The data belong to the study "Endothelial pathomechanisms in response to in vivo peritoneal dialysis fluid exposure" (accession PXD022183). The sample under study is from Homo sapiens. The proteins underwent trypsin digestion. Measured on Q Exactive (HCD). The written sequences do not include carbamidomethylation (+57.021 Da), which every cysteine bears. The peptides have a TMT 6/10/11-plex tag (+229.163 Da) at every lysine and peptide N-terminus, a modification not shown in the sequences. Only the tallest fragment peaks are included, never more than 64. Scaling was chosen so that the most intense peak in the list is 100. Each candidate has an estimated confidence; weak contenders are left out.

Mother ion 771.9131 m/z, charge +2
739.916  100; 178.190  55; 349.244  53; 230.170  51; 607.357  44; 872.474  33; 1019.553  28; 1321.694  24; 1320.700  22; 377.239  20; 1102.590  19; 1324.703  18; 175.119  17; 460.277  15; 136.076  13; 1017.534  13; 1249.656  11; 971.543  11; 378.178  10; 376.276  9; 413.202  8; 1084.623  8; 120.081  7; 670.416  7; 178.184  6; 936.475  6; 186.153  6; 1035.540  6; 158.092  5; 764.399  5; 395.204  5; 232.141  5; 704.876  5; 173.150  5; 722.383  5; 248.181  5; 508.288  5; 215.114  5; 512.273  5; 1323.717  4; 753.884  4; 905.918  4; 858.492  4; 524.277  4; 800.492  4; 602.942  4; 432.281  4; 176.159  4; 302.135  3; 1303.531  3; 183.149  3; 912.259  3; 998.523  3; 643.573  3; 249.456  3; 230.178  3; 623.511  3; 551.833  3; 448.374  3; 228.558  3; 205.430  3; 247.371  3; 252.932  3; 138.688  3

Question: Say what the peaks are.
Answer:
120.081	F immonium
136.076	Y immonium
158.092	y1-NH3
175.119	y1
215.114	y2-NH3
230.170	whole tag
232.141	y2
302.135	int SDV
349.244	a1
377.239	b1
378.178	y3-NH3
395.204	y3
413.202	int PLSD
460.277	b2-CH4SO
508.288	y4
512.273	int PLSDV
524.277	b2
607.357	y5
670.416	b4-CH4SO
722.383	y6
739.916	parent-CH4SO++
872.474	b6-CH4SO
936.475	b6
971.543	b7-CH4SO
1017.534	b7-H2O
1019.553	y9
1035.540	b7
1084.623	b8-CH4SO
1102.590	y10-CH4SO

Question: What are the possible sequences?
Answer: FM(+15.99)PLSDVLYGR, probability 99%